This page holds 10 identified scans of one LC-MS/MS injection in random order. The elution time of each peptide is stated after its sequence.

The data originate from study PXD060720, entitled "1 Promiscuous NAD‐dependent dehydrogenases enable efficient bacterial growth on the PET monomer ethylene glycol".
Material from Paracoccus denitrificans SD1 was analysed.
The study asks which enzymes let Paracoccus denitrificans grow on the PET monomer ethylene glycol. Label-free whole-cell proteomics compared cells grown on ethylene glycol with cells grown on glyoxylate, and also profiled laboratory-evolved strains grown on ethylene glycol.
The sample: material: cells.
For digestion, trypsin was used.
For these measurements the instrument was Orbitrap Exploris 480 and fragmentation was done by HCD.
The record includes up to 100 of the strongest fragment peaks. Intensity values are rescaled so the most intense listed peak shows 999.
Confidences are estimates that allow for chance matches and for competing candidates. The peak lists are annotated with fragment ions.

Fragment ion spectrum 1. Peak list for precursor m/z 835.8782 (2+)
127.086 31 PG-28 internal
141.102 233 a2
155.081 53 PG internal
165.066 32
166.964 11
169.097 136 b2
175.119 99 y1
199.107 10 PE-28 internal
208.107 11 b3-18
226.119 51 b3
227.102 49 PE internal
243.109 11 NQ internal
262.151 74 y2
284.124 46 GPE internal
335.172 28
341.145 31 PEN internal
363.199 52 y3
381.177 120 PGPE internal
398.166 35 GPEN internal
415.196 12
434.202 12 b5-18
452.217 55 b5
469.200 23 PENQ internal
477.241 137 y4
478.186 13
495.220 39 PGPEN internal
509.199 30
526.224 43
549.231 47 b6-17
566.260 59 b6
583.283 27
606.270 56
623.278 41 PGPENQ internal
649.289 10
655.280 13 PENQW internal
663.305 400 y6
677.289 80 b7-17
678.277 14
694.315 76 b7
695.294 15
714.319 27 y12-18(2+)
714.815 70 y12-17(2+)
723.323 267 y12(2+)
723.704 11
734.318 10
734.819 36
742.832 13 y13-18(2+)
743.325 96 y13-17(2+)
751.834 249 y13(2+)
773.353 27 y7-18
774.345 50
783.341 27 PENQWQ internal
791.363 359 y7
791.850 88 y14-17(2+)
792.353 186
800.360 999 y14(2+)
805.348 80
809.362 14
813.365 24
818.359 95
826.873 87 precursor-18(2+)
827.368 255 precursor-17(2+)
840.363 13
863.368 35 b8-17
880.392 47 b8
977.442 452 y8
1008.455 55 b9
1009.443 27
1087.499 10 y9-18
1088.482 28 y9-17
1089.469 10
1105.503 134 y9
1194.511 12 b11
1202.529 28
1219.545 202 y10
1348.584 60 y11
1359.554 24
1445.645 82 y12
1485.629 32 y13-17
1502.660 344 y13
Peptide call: APGPENQWQGENTSR
Assignment confidence: 0.99
Competing matches: none in contention
tR = 23.4 min

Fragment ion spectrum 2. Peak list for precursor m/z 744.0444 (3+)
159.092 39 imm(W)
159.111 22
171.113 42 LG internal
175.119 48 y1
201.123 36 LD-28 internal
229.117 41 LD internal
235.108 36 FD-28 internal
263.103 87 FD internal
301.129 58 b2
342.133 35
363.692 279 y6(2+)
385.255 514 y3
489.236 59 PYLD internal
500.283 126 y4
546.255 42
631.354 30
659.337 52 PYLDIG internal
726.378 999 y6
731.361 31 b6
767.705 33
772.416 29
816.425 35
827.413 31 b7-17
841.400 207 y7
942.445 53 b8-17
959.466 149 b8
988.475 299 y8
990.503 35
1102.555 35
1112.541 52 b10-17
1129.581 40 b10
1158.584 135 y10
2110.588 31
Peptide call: WNLGPYLDIGLFDPEDPLR
Assignment confidence: 0.99
Competing matches: none in contention
tR = 114.2 min

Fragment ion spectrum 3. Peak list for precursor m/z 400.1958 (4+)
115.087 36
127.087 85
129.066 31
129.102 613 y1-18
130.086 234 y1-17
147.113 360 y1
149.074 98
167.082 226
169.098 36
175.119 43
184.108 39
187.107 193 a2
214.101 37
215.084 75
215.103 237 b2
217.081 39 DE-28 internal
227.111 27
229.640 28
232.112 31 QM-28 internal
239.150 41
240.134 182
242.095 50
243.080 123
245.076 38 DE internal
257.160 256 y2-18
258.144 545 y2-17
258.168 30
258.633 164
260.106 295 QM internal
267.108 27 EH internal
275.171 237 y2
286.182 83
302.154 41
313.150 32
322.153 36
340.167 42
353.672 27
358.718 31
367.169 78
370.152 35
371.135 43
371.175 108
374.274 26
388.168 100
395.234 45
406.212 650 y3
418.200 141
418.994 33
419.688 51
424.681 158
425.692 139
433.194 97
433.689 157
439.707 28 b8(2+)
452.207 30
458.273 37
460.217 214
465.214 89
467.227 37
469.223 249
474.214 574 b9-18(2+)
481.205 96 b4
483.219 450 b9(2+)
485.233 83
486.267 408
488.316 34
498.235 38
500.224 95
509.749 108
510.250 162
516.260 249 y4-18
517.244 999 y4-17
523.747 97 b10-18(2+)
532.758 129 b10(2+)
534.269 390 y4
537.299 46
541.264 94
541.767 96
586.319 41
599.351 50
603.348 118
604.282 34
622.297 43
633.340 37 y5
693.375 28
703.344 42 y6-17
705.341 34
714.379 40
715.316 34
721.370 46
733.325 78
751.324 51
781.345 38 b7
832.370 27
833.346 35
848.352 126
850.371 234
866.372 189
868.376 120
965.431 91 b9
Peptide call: VDEHKDGPSVQMQK
Assignment confidence: 0.99
Competing matches: none in contention
tR = 13.1 min

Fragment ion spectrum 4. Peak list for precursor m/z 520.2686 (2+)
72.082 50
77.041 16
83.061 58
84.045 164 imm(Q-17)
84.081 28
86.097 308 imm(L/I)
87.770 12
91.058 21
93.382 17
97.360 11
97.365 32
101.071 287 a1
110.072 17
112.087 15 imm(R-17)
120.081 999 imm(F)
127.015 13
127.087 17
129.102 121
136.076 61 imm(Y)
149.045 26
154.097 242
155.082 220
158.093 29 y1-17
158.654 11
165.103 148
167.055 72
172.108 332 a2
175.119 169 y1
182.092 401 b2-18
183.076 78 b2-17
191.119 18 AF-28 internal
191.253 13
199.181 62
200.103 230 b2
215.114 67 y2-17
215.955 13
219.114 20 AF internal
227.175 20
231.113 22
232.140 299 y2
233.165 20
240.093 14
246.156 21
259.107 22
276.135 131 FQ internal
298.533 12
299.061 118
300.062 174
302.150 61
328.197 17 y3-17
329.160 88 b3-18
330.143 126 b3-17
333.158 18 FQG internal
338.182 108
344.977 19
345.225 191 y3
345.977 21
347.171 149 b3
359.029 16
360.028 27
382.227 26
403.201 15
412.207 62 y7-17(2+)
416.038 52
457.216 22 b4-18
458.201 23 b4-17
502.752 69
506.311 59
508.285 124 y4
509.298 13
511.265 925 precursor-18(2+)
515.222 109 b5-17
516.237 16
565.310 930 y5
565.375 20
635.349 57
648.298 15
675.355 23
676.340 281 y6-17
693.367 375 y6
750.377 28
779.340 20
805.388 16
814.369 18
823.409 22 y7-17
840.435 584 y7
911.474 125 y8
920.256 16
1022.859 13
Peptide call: QAFQGYIGR
Assignment confidence: 0.99
Competing matches: none in contention
tR = 35.8 min

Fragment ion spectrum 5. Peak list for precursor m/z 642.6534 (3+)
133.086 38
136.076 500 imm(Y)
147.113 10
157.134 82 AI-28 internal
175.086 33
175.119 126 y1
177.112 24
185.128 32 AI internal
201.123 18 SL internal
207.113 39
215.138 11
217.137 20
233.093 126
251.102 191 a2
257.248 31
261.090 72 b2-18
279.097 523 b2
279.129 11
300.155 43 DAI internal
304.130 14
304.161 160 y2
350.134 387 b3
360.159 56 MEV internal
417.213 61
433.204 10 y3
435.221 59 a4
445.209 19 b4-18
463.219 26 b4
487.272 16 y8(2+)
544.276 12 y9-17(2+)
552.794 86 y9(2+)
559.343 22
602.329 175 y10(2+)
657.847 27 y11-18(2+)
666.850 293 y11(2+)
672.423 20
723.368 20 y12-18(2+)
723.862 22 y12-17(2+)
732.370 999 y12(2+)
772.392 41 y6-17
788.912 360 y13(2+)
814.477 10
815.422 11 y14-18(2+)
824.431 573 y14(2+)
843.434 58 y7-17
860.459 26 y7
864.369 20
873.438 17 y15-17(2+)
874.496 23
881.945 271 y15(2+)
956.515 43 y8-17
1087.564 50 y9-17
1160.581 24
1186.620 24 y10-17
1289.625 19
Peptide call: YDAIMEVMLASLREER
Assignment confidence: 0.99
Competing matches: none in contention
tR = 102.6 min

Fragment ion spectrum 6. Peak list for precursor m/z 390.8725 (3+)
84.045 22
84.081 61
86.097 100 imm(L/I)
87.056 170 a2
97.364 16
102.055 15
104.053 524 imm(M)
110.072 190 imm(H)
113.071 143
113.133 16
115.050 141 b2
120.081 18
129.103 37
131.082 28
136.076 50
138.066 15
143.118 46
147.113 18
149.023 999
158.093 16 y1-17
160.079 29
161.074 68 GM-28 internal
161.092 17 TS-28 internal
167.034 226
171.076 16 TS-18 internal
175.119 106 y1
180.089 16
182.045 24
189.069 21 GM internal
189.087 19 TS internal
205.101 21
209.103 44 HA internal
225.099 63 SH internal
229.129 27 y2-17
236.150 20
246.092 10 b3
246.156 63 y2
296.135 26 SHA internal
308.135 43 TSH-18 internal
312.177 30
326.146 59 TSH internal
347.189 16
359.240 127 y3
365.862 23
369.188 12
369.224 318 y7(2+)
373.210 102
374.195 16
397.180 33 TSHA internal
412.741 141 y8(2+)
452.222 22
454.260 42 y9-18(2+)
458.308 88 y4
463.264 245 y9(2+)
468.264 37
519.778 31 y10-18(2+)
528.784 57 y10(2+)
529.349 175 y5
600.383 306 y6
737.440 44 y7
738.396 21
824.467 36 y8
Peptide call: GGMTSHAAVIAR
Assignment confidence: 0.99
Competing matches: none in contention
tR = 19.4 min

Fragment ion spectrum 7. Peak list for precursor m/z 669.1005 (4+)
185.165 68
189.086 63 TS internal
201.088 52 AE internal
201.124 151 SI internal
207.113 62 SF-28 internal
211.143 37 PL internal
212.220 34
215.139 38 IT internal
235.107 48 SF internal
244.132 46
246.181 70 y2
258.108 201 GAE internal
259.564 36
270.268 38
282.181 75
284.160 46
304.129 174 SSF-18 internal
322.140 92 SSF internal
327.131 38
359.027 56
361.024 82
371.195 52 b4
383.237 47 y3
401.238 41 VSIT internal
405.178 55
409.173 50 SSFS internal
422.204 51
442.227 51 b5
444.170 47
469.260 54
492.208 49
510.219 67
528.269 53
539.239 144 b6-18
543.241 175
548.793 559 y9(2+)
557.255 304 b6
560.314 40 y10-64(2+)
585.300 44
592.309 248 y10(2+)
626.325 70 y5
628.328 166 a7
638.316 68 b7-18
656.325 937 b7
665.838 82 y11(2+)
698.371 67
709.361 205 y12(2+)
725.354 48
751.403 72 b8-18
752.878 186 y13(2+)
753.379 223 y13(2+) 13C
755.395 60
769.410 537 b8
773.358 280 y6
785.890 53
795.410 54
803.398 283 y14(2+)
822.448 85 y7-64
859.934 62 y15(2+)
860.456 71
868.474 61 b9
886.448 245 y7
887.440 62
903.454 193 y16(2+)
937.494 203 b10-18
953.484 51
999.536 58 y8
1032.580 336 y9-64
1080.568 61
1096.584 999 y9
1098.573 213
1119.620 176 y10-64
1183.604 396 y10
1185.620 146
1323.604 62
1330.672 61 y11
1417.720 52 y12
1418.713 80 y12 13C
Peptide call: LGAEADVIVSITSSFSPLLM[+15.9949]NEHVK
Assignment confidence: 0.99
Competing matches: none in contention
tR = 109.0 min

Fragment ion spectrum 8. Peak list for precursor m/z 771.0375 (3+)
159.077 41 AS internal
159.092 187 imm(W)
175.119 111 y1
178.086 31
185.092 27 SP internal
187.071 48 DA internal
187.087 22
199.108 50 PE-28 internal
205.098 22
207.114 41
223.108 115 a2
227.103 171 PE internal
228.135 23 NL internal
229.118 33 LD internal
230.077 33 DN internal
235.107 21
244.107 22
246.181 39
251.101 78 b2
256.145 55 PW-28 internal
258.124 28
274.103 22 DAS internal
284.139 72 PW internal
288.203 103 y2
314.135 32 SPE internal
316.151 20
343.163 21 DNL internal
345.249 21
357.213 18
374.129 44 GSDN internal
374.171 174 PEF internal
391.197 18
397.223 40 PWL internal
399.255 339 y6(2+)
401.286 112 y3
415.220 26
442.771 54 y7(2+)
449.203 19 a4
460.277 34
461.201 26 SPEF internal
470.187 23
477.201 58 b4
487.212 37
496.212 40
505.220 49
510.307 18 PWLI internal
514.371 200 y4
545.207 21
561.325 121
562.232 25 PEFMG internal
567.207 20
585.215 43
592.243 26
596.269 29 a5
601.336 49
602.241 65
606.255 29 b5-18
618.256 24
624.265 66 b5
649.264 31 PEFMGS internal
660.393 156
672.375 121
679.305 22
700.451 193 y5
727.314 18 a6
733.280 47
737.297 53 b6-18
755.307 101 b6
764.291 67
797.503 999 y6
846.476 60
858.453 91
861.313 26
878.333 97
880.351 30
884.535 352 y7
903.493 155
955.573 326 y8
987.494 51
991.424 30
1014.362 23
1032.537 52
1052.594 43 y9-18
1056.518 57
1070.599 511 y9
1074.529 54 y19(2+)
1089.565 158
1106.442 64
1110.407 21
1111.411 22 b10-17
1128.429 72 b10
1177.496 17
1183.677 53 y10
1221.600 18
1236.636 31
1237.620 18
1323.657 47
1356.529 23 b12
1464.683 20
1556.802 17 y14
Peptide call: YSPEFMGSDNLDASPWLILR
Assignment confidence: 0.99
Competing matches: none in contention
Another precursor seems to contribute: KVEMLAWESFGEGWVTDVVK, charge 3, m/z 770.72; its peaks: y2 246.181, y3 345.249, b3 357.213, y4 460.277, y5 561.325, b5 601.336, y6 660.393, b6 672.375, y7 846.476, b7 858.453, y8 903.493, b8 987.494, y9 1032.537, b10 1221.600, y12 1323.657, b13 1464.683
tR = 103.6 min

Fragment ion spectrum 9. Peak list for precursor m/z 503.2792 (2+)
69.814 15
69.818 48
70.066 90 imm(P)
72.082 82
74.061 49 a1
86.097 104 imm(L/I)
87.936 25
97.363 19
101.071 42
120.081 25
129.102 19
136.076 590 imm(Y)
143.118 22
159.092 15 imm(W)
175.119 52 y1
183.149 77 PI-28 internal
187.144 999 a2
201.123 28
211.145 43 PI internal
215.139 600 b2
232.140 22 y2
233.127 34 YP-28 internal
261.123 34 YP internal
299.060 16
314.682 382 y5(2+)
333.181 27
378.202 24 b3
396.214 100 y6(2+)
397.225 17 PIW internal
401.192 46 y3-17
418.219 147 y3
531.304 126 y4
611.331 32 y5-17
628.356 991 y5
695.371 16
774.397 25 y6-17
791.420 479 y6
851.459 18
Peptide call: TLYPIWGR
Assignment confidence: 0.99
Competing matches: none in contention
tR = 63.4 min

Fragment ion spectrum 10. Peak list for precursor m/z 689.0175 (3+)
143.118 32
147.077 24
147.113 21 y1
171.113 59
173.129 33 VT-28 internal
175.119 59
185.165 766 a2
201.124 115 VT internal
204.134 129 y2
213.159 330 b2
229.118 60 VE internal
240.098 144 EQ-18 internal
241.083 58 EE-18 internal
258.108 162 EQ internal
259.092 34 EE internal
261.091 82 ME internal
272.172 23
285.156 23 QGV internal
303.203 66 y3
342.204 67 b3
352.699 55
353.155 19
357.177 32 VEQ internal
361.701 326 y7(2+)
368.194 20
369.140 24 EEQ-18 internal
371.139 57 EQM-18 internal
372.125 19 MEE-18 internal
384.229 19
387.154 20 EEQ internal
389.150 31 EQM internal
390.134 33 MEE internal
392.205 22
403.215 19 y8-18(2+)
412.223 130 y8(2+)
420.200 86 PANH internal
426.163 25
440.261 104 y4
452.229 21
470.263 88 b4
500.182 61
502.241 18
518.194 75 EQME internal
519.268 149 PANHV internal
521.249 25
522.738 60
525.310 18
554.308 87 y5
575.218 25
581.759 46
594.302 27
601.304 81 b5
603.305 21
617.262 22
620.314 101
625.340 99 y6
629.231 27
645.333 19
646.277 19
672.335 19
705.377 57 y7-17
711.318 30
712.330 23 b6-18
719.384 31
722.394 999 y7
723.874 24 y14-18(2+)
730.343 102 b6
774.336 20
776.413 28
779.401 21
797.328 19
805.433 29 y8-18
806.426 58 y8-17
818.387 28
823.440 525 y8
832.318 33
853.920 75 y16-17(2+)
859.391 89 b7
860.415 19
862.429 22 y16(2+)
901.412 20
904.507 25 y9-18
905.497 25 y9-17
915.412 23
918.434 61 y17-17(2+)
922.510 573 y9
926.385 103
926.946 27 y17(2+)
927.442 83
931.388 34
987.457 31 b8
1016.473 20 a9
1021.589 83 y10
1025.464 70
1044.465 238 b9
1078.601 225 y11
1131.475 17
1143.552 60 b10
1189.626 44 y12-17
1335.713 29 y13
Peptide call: LVEQMEEQGVVTPANHVGK
Assignment confidence: 0.99
Competing matches: none in contention
tR = 38.3 min